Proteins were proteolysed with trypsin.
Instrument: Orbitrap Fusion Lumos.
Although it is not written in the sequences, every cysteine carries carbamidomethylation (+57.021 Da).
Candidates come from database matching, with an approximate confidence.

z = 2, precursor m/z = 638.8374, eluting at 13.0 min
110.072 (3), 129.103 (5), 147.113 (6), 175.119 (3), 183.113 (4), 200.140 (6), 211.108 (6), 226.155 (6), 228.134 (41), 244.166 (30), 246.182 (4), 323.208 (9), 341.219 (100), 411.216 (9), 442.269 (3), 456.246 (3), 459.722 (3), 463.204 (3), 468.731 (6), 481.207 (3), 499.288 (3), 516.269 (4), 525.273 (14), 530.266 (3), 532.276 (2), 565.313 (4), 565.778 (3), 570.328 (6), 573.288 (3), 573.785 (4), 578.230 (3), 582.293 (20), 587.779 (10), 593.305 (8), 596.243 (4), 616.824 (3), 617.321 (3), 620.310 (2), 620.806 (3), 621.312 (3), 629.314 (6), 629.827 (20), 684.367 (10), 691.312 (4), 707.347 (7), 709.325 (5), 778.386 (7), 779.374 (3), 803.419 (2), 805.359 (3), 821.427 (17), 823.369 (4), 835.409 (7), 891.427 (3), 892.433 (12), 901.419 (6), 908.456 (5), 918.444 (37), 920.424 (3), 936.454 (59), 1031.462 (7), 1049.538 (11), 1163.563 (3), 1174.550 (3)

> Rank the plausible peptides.
* LNIDHNAGTPPK - 0.99

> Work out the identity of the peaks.
imm(H) (110.072), y1-H2O (129.103), y1 (147.113), a2 (200.140), b2-NH3 (211.108), y2-H2O (226.155), b2 (228.134), y2 (244.166), b3-H2O (323.208), b3 (341.219), y8++ (411.216), y4 (442.269), b4 (456.246), b9-H2O++ (459.722), b9++ (468.731), y5 (499.288), y10-H2O++ (516.269), y10++ (525.273), a5 (565.313), b11++ (565.778), y6 (570.328), y11-H2O++ (573.288), y11-NH3++ (573.785), y11++ (582.293), b5 (593.305), precursor-H2O++ (629.827), y7 (684.367), b6 (707.347), b7 (778.386), y8-H2O (803.419), y8 (821.427), b8 (835.409), a9 (908.456), b9-H2O (918.444), b9 (936.454), y10 (1049.538)

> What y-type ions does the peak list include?
y1, y2, y4, y5, y6, y7, y8, y10 and y11.

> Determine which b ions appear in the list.
b2, b3, b4, b5, b6, b7, b8, b9 and b11.

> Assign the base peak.
Ion: b3. m/z: 341.219. Corresponds to the first 3 residues (LNI), charge 1+.